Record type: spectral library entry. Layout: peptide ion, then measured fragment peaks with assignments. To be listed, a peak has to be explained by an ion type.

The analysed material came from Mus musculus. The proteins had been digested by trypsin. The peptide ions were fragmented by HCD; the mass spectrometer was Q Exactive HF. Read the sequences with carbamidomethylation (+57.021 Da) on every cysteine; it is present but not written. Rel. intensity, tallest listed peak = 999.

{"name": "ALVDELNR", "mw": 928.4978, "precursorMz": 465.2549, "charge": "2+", "Mz": [157.109, 157.133, 158.092, 175.118, 185.128, 185.164, 187.107, 213.159, 215.102, 215.138, 243.133, 245.076, 272.135, 289.160, 344.144, 358.161, 385.219, 402.246, 472.201, 513.276, 514.262, 531.287, 629.289, 646.313, 728.362, 745.382, 858.471], "i": [28, 999, 56, 224, 452, 299, 34, 68, 71, 43, 33, 55, 113, 59, 60, 33, 35, 173, 17, 45, 31, 441, 50, 838, 32, 789, 32], "ion": ["y1-H2O", "a2", "y1-NH3", "y1", "b2", "internal-LV-CO", "internal-VD-CO", "internal-LV", "internal-VD", "internal-EL-CO", "internal-EL", "internal-DE", "y2-NH3", "y2", "internal-VDE", "internal-DEL", "y3-NH3", "y3", "internal-DELN", "y4-H2O", "y4-NH3", "y4", "y5-NH3", "y5", "y6-NH3", "y6", "y7"]}
Assignment confidence: high

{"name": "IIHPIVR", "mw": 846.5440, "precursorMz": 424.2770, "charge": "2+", "Mz": [157.108, 158.092, 175.118, 183.149, 185.164, 199.180, 211.143, 213.158, 223.155, 227.174, 235.118, 242.665, 251.149, 257.160, 274.186, 310.212, 311.194, 346.222, 364.233, 387.269, 467.295, 484.322, 621.380, 734.463], "i": [11, 26, 227, 66, 22, 165, 77, 12, 28, 17, 54, 68, 85, 42, 37, 10, 197, 67, 153, 45, 77, 999, 268, 39], "ion": ["y1-H2O", "y1-NH3", "y1", "internal-PI-CO", "internal-IV-CO", "a2", "internal-PI", "internal-IV", "internal-IH-CO", "b2", "internal-HP", "y4^2+", "internal-IH", "y2-NH3", "y2", "internal-PIV", "y5^2+", "b3-H2O", "b3", "y3", "y4-NH3", "y4", "y5", "y6"]}
Assignment confidence: high